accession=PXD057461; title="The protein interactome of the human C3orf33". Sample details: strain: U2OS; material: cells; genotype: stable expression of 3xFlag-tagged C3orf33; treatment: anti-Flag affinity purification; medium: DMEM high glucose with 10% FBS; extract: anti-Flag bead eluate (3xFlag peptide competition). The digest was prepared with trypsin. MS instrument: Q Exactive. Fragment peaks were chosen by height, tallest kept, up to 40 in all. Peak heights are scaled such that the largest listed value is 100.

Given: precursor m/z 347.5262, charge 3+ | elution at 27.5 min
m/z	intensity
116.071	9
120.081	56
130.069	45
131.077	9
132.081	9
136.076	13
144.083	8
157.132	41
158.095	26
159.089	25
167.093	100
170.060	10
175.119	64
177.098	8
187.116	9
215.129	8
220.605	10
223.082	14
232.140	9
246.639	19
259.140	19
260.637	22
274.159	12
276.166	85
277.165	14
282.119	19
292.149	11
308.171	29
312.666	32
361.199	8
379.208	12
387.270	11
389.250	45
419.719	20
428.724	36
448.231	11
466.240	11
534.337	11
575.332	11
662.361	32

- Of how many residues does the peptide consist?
  A total of 8 residues.

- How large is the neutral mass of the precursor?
  1039.557 Da, i.e. (m/z − 1.00728) × 3.

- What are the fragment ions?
  175.12 -> y_1, 276.17 -> y_2, 389.25 -> y_3, 575.33 -> y_4, 662.36 -> y_5, 428.72 -> y_6²⁺, 379.21 -> b_3, 466.24 -> b_4, 158.10 -> y_1-NH3, 259.14 -> y_2-NH3, 419.72 -> y_6-H2O²⁺, 361.20 -> b_3-H2O, 448.23 -> b_4-H2O, 157.13 -> a_2, 282.12 -> internal-H(+57.02)S, 308.17 -> internal-IH(+57.02), 159.09 -> immonium W

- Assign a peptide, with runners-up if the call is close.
  AIH(+57.02)SWLTR [0.90]

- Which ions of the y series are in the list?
  y1, y2, y3, y4, y5 and y6.

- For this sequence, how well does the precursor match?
  The calculated m/z comes out at 347.5260, for an error of +0.4 ppm.